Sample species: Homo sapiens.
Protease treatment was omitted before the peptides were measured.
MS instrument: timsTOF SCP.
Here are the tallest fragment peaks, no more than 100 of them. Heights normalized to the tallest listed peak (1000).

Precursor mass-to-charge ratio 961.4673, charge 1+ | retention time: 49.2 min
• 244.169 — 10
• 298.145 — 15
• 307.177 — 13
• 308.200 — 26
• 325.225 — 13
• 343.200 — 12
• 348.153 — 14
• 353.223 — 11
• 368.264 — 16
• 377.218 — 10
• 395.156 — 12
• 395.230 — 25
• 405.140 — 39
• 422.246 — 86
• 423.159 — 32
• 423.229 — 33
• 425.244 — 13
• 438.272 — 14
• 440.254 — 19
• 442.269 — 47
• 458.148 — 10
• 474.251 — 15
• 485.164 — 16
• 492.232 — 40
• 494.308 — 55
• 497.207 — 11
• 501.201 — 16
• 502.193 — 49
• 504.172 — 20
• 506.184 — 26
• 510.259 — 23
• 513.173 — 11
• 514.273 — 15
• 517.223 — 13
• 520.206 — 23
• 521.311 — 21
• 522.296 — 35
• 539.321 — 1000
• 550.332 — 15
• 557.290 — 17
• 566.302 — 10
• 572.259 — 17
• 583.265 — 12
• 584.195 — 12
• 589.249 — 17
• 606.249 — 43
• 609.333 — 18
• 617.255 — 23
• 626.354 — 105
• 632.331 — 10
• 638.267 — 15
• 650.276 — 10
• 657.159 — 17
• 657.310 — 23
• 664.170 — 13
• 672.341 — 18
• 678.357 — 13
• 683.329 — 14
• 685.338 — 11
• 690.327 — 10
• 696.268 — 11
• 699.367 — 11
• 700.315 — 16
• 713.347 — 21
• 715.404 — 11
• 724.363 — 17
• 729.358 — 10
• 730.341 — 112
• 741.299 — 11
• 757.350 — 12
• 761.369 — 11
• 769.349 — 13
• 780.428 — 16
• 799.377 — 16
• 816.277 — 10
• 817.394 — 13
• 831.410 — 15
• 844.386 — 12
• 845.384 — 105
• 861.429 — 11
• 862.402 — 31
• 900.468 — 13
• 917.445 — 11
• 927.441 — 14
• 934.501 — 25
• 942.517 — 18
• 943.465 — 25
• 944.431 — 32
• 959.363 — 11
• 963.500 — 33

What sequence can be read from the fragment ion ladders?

Neutral mass 960.460 Da (precursor m/z 961.4673, 1+).

y ladder, read from the C-terminal end, beginning with water plus a proton (19.018):
y(n) 442.269: +423.251 = a gap that this step does not resolve
y(n) 539.321: +97.052 = P
y(n) 626.354: +87.033 = S
The gap from the last y ion to the whole peptide (MH+) is 335.11, which corresponds to a gap that this step does not resolve

Reading the b ions from the N-terminus, with a proton (1.007) as the start:
b(n) 423.159: +422.152 = a gap that this step does not resolve
b(n) 520.206: +97.047 = P
b(n) 617.255: +97.049 = P
b(n) 730.341: +113.086 = L/I
b(n) 844.386: +114.045 = N
Step from the final b ion to the whole peptide (MH+ - H2O): 99.07 = V

Reading, N- to C-terminus: <335.11>SPPLNV (unresolved stretches are given as masses). Read L as L or I.

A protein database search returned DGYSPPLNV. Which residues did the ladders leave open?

335.11 = DGY (calculated 335.112)
Total: 960.455 Da calculated, 960.460 Da from the precursor.

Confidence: secure, 99%
Ions assigned: 539.321 (y(5)), 730.341 (b(7)), 626.354 (y(6)), 422.246 (int. PPLN), 502.193 (b(5)-H2O), 442.269 (y(4)), 405.140 (b(4)-H2O), 522.296 (y(5)-NH3), 944.431 (p-NH3), 423.159 (b(4)), 308.200 (int. PPL), 395.230 (int. SPPL), 943.465 (p-H2O), 617.255 (b(6)), 520.206 (b(5)), 609.333 (y(6)-NH3), 348.153 (int. YSP), 425.244 (y(4)-NH3), 395.156 (a(4)), 844.386 (b(8))